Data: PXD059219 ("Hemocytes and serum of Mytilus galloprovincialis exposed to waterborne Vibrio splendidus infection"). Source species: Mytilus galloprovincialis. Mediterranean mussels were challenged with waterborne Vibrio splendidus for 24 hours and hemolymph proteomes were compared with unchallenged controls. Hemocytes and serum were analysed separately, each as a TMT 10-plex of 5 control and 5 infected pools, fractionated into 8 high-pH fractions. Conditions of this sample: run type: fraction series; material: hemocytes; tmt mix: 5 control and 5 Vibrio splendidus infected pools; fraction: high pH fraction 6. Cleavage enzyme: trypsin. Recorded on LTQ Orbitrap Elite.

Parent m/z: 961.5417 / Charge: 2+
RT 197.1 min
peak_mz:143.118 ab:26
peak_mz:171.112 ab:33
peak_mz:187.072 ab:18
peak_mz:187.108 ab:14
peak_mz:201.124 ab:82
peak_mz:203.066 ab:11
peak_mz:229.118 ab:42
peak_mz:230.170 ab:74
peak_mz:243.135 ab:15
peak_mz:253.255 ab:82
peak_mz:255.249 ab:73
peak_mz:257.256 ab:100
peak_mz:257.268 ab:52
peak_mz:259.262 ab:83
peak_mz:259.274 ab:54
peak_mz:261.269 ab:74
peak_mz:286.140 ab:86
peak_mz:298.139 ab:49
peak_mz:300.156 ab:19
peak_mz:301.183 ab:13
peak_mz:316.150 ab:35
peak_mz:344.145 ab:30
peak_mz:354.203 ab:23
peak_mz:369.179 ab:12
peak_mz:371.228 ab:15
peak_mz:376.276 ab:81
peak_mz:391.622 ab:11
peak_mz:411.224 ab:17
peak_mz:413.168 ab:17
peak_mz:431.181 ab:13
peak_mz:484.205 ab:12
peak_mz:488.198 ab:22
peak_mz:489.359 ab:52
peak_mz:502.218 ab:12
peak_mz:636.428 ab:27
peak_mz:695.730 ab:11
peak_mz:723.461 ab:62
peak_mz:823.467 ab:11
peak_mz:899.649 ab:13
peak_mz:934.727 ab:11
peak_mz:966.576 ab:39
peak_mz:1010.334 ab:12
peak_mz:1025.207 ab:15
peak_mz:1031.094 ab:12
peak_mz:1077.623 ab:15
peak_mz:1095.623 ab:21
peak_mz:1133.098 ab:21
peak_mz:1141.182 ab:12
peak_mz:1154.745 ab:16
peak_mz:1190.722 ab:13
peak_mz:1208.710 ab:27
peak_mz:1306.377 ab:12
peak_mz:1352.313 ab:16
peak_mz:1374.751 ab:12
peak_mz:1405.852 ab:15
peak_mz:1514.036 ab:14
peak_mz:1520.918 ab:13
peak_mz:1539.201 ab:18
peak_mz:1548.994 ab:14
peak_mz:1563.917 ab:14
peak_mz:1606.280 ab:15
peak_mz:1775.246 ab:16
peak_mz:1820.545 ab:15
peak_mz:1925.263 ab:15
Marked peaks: 376.276 is y1 +K[TMT6plex], 489.359 is y2 +L, 636.428 is y3 +F, 723.461 is y4 +S, 966.576 is y7 +GSV, 1095.623 is y8 +E, 1208.710 is y9 +L, 171.112 is b2 +VA, 286.140 is b3 +D, 1077.623 is y8-H2O, 143.118 is a2, 298.139 is IDS-H2O internal, 300.156 is ADI internal, 316.150 is IDS internal, 344.145 is DID internal, 230.170 is whole tag
Best hit: VADIDSLLEGSVSFLK[TMT6plex]
ID confidence: 99%
Next best: nothing close
PTMs: a TMT 6/10/11-plex tag on K16; Theoretical neutral mass: 1921.0611 Da; Mass error: +4.0 ppm; Matched intensity: 36%; Cleavages seen: 9 of 15